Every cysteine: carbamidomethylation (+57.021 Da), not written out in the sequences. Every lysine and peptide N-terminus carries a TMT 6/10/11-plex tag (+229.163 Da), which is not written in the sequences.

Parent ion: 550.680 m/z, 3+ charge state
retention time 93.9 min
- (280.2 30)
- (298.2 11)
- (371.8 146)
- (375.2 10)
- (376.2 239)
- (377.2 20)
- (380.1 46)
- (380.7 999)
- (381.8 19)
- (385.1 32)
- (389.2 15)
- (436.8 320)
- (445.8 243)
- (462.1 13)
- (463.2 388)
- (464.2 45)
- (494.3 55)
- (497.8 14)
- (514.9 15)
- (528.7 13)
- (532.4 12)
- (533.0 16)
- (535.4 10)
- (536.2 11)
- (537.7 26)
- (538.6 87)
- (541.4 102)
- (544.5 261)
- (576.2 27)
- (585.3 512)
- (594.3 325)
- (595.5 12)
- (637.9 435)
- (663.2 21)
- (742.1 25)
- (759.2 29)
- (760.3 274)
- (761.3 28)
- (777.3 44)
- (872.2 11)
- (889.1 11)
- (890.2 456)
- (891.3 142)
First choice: VLSFTIPSLSK, confident, 99%
Modified residues: only the fixed ones
Calculated monoisotopic mass: 1649.0169 Da
Share of listed intensity explained: 91%
Backbone bonds with an ion: 6 of 10
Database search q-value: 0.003
Measured neutral mass: 1649.018 Da
Explained peaks: 371.8 y5-H2O^2+ | 376.2 y1 | 377.2 y1 13C | 380.1 b5-H2O^2+ | 380.7 y5^2+ | 436.8 b6-H2O^2+ or y6^2+ | 445.8 b6^2+ | 463.2 y2 | 464.2 y2 13C | 494.3 b7^2+ | 537.7 b8^2+ | 544.5 precursor-H2O^3+ | 576.2 y3 | 585.3 b9-H2O^2+ | 594.3 b9^2+ | 637.9 b10^2+ | 663.2 y4 | 760.3 y5 | 761.3 y5 13C | 777.3 b5 | 890.2 b6 | 891.3 b6 13C

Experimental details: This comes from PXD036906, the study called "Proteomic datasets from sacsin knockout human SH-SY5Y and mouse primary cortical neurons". The sample was taken from Mus musculus. The proteins underwent trypsin digestion. Note that fragmentation was by CID. The fragment scans are low resolution (about ±0.5 m/z).